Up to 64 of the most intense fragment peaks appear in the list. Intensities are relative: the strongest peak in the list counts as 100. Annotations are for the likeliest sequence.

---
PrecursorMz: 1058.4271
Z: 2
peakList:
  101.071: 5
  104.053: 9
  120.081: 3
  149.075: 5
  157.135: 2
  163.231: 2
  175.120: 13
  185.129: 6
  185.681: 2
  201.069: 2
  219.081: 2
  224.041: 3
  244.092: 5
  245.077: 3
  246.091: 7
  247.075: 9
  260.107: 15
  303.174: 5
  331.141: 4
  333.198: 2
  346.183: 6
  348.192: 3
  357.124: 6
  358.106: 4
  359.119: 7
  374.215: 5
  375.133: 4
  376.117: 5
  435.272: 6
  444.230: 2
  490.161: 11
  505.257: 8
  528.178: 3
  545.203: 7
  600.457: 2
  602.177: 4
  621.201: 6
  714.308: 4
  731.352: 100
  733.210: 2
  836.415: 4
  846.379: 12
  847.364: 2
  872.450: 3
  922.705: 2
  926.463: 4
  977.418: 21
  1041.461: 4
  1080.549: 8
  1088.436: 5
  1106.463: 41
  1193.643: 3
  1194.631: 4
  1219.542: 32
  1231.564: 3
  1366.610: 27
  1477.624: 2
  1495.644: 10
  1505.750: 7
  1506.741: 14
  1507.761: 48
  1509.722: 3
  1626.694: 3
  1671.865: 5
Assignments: 731.35 [y6+], 1106.46 [y9+], 1219.54 [y10+], 1366.61 [y11+], 977.42 [y8+], 175.12 [y1+], 846.38 [y7+], 490.16 [b4+], 1495.64 [y12+], 104.05 [imm(M)], 247.08 [b2+], 505.26 [y4+], 359.12 [int DEN], 246.09 [int NM], 357.12 [int ENM-H2O], 621.20 [b5+], 303.17 [y2+], 376.12 [b3+], 244.09 [int EN], 101.07 [imm(Q)], 374.22 [y3+], 375.13 [int ENM], 358.11 [b3-H2O+], 120.08 [imm(F)], 245.08 [int DE], 1626.69 [y13+], 733.21 [b6-NH3+], 219.08 [a2+]
Putative peptide: MDENMEFLEMDPEMAQR 0.99
Molecular formula: C86H134N22O32S4; Theoretical neutral mass: 2114.8417 Da; Precursor error: -1.0 ppm; Share of listed intensity explained: 65%; Backbone bonds with an ion: 14 of 16; Source protein: Vegetative protein 296 (sufC, P80866); Protein positions: 126-142; Taxon: Bacillus subtilis; Measured neutral mass: 2114.840 Da

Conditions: Organism of origin: Bacillus subtilis subsp. subtilis str. 168. Recorded for this sample: strain: 168. Peptides were produced with trypsin as the protease. Spectra from Q Exactive.